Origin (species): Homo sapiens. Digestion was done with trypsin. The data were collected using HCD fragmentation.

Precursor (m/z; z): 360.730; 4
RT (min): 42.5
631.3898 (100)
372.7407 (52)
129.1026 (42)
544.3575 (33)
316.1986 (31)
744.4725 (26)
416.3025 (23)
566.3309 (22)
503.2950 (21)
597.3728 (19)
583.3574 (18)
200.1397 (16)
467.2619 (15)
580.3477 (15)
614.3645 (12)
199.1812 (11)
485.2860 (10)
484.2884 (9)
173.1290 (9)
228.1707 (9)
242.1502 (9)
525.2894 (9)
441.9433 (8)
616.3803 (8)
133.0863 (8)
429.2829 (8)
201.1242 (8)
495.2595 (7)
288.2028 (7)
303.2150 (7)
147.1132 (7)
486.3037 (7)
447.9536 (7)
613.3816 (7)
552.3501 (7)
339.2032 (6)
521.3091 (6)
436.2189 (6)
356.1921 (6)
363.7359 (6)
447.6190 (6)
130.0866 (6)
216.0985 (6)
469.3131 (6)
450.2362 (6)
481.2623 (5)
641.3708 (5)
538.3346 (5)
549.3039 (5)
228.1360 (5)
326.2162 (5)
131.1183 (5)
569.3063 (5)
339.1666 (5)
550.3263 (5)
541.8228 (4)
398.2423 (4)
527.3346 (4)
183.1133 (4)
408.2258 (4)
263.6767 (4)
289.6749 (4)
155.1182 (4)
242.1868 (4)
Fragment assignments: 147.11 (y1), 303.22 (y2), 416.30 (y3), 544.36 (y4), 631.39 (y5), 316.20 (y5^2), 744.47 (y6), 372.74 (y6^2), 429.28 (y7^2), 486.30 (y8^2), 447.62 (y11^3), 228.17 (b2), 469.31 (b4), 583.36 (b5), 129.10 (y1-18), 130.09 (y1-17), 200.14 (y3-17^2), 527.33 (y4-17), 613.38 (y5-18), 614.36 (y5-17), 363.74 (y6-18^2), 541.82 (y9-17^2), 566.33 (b5-17), 173.13 (internal-LS-28), 183.11 (internal-LS-18), 201.12 (internal-LS), 216.10 (internal-SQ), 228.14 (internal-NI), 242.15 (internal-LQ), 242.19 (internal-KL), 356.19 (internal-LQN), 484.29 (internal-KLQN), 485.29 (internal-SQLR), 447.95 (y11^3 isotope)
Likeliest peptide: VKLQNILSQLRK
Reliability: 90%
From protein: Chromodomain-helicase-DNA-binding protein 1-like (CHD1L, Q86WJ1) | Protein positions: 309-320 | Species: Homo sapiens | Neutral mass: 1438.891 Da